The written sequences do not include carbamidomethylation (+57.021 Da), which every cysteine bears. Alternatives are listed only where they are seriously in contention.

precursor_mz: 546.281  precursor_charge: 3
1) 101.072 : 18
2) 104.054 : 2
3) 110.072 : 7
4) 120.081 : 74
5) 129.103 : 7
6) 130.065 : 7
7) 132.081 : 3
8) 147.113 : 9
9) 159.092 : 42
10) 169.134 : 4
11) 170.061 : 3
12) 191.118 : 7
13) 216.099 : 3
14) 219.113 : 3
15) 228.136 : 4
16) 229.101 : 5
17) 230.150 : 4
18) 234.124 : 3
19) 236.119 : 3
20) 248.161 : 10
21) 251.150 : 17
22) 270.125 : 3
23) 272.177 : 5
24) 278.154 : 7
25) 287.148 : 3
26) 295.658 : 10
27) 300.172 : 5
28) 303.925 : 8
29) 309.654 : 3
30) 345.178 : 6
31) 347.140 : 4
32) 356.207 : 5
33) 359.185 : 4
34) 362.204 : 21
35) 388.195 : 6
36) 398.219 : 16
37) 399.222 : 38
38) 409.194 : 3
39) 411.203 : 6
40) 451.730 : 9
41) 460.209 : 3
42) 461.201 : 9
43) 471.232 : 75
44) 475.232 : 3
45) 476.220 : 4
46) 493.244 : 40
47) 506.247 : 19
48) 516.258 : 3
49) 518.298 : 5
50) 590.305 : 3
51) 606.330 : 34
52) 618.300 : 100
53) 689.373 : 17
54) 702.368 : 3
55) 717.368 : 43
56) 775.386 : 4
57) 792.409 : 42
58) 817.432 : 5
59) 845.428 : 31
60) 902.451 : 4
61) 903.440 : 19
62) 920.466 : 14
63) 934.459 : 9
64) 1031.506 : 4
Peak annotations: 618.300 b5 | 471.232 b4 | 120.081 imm(F) | 717.368 b6 | 792.409 y6 | 159.092 imm(W) | 493.244 y4 | 606.330 y5 | 845.428 b7 | 362.204 y3 | 903.440 y7-NH3 | 101.072 imm(Q) | 689.373 a6 | 920.466 y7 | 248.161 y2 | 451.730 y7-H2O++ | 147.113 y1 | 129.103 y1-H2O | 388.195 y6-NH3++ | 345.178 y3-NH3 | 356.207 b3 | 272.177 int(WL-CO) | 817.432 a7 | 300.172 int(WL) | 228.136 int(VQ) | 359.185 b6++ | 902.451 y7-H2O | 1031.506 b8 | 775.386 y6-NH3 | 347.140 int(MNT) | 230.150 y2-H2O | 476.220 y4-NH3 | 309.654 b5++ | 236.119 b4++ | 590.305 a5 | 475.232 y4-H2O | 516.258 b8++ | 216.099 int(NT) | 104.054 imm(M)
Peptide candidates:
1) RAQDFVQWLMNTK [confident]
Elemental formula: C73H113N21O20S
Calculated monoisotopic mass: 1635.8191 Da
Intensity explained: 78%
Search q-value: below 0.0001
From protein: Pro-glucagon (Gcg, P55095)
Stretches of unproven order: R1-Q3

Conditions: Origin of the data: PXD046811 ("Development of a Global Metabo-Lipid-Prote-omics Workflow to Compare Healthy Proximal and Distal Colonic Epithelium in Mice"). The sample was prepared from Mus musculus. The sample: genotype: wild type; health: healthy. The proteins underwent trypsin digestion. The instrument was Q Exactive HF-X, and the fragmentation method was HCD.